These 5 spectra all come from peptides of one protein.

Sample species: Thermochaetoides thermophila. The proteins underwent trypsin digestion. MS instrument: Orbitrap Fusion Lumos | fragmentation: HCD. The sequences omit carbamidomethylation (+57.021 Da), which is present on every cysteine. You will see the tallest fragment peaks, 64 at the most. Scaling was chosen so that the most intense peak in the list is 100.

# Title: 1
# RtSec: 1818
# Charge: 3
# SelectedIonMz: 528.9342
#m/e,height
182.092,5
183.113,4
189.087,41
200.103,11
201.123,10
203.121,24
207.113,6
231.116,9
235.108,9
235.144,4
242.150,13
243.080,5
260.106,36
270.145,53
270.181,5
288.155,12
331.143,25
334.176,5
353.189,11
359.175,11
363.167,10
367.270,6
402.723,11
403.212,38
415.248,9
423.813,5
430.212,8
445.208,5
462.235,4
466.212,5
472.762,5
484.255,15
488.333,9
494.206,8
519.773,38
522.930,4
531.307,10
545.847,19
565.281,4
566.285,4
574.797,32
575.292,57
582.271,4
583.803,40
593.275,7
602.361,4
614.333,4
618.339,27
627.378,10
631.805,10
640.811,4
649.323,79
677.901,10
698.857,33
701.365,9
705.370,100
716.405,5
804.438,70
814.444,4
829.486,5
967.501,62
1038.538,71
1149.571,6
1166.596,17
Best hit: STVMQAYVSSKPMR
Confidence: 0.99
Fragment assignments:
- 183.113: int TV-H2O
- 189.087: b2
- 200.103: int QA
- 201.123: int TV
- 203.121: int VM-CO
- 207.113: int AY-CO
- 231.116: int VM
- 235.108: int AY
- 260.106: int MQ
- 270.145: b3-H2O
- 288.155: b3
- 331.143: int MQA
- 334.176: int AYV
- 353.189: y6++
- 359.175: int VMQ
- 363.167: int QAY
- 402.723: y7++
- 403.212: y3
- 430.212: int VMQA
- 462.235: int QAYV
- 484.255: y8++
- 494.206: int MQAY
- 519.773: y9++
- 522.930: p-H2O+++
- 531.307: y4
- 574.797: y10-H2O++
- 575.292: y10-NH3++
- 583.803: y10++
- 618.339: y5
- 631.805: b12-NH3++
- 640.811: y11-NH3++
- 649.323: y11++
- 698.857: y12++
- 705.370: y6
- 804.438: y7
- 967.501: y8
- 1038.538: y9
- 1149.571: y10-NH3
- 1166.596: y10

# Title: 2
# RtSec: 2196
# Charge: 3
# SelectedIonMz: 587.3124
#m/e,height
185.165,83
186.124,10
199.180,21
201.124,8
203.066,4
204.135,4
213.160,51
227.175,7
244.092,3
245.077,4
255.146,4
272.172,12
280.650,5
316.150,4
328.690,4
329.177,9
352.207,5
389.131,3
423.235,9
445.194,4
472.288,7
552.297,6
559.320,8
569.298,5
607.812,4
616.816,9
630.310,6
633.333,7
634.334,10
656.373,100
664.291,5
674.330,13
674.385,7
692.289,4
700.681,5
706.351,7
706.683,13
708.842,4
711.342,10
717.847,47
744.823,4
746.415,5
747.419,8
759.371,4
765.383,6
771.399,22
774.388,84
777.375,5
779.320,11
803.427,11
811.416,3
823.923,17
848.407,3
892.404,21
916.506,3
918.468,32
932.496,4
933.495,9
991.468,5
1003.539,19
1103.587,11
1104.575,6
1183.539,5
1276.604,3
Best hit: IVISDEGKFDPSSIPR
Confidence: 0.99
Fragment assignments:
- 185.165: a2
- 186.124: int GK
- 201.124: int IS
- 203.066: int SD
- 213.160: b2
- 245.077: int DE
- 255.146: y2-NH3
- 272.172: y2
- 316.150: int ISD
- 328.690: y6++
- 389.131: int SDEG
- 445.194: int ISDE
- 472.288: y4
- 552.297: y10++
- 559.320: y5
- 607.812: y11-H2O++
- 616.816: y11++
- 656.373: y6
- 674.330: y12++
- 708.842: y13-H2O++
- 717.847: y13++
- 765.383: y14-H2O++
- 771.399: y7
- 774.388: y14++
- 823.923: y15++
- 918.468: y8
- 1103.587: y10

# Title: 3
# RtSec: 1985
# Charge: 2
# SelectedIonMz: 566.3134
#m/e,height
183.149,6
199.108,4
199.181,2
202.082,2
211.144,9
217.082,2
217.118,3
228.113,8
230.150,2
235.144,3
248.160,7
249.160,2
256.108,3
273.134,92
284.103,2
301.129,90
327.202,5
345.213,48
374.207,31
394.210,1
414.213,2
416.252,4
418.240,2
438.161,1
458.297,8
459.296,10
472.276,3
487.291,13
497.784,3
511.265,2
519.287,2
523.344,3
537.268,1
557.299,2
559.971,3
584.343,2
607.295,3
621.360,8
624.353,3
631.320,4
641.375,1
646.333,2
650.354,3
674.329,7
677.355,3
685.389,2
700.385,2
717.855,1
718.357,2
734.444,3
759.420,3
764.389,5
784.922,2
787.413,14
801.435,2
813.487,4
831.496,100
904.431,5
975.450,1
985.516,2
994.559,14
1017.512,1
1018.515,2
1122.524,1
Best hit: HYPIYLPTK
Confidence: 0.99
Fragment assignments:
- 183.149: int PI-CO
- 199.108: int PT
- 211.144: int PI
- 230.150: y2-H2O
- 248.160: y2
- 273.134: a2
- 301.129: b2
- 327.202: y3-H2O
- 345.213: y3
- 374.207: int YPI
- 394.210: b6++
- 416.252: y7++
- 458.297: y4
- 487.291: int PIYL
- 497.784: y8++
- 511.265: b4
- 537.268: int YPIY
- 584.343: int PIYLP
- 621.360: y5
- 646.333: a5
- 674.329: b5
- 685.389: int PIYLPT
- 734.444: y6
- 759.420: a6
- 787.413: b6
- 813.487: y7-H2O
- 831.496: y7
- 985.516: b8
- 994.559: y8

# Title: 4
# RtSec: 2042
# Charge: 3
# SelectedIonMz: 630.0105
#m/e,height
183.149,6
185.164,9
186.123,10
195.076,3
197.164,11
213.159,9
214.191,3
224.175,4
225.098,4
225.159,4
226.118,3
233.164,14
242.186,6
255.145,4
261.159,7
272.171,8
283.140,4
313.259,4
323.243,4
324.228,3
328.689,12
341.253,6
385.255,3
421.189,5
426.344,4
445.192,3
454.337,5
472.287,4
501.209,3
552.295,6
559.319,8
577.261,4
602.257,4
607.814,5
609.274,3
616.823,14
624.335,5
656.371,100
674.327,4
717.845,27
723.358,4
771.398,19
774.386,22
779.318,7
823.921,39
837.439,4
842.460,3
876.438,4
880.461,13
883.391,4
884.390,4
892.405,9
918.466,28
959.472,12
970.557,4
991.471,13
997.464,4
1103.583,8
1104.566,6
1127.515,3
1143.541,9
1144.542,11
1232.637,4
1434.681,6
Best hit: KIVISDEGKFDPSSIPR
Confidence: 0.99
Fragment assignments:
- 185.164: int IV-CO
- 186.123: int GK
- 213.159: int IV
- 214.191: a2
- 224.175: b2-H2O
- 225.159: b2-NH3
- 242.186: b2
- 255.145: y2-NH3
- 272.171: y2
- 313.259: a3
- 323.243: b3-H2O
- 324.228: b3-NH3
- 328.689: y6++
- 341.253: b3
- 385.255: y3
- 426.344: a4
- 445.192: int ISDE
- 454.337: b4
- 472.287: y4
- 552.295: y10++
- 559.319: y5
- 616.823: b11++
- 624.335: p-NH3+++
- 656.371: y6
- 674.327: y12++
- 717.845: y13++
- 771.398: y7
- 774.386: y14++
- 823.921: y15++
- 842.460: b8
- 880.461: y16++
- 918.466: y8
- 970.557: b9
- 1103.583: y10
- 1434.681: y13

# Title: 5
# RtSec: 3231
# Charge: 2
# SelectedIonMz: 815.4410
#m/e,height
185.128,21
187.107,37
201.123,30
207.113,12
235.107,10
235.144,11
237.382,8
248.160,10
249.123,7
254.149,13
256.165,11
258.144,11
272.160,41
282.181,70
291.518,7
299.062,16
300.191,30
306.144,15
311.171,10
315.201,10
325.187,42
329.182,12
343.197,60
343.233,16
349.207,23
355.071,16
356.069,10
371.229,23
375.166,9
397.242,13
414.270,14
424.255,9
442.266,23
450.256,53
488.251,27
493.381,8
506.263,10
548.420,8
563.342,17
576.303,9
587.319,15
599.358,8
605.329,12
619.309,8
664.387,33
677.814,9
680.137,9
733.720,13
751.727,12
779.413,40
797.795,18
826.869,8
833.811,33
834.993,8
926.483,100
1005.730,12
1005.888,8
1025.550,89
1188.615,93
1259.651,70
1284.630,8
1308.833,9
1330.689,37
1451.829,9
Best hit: VSLAAYVFDTLTTTK
Confidence: 0.99
Fragment assignments:
- 185.128: int LA
- 187.107: b2
- 201.123: int SL
- 207.113: int AY-CO
- 235.107: int AY
- 248.160: y2
- 254.149: int SLA-H2O
- 256.165: int LAA
- 272.160: int SLA
- 282.181: b3-H2O
- 300.191: b3
- 306.144: int AAY
- 343.197: int SLAA
- 343.233: a4
- 349.207: y3
- 371.229: b4
- 414.270: a5
- 424.255: b5-H2O
- 442.266: b5
- 450.256: y4
- 563.342: y5
- 587.319: b6-H2O
- 605.329: b6
- 664.387: y6
- 779.413: y7
- 926.483: y8
- 1025.550: y9
- 1188.615: y10
- 1259.651: y11
- 1330.689: y12

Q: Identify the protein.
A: chitin synthase (CTHT_0030070, G0S3N9, Chaetomium thermophilum).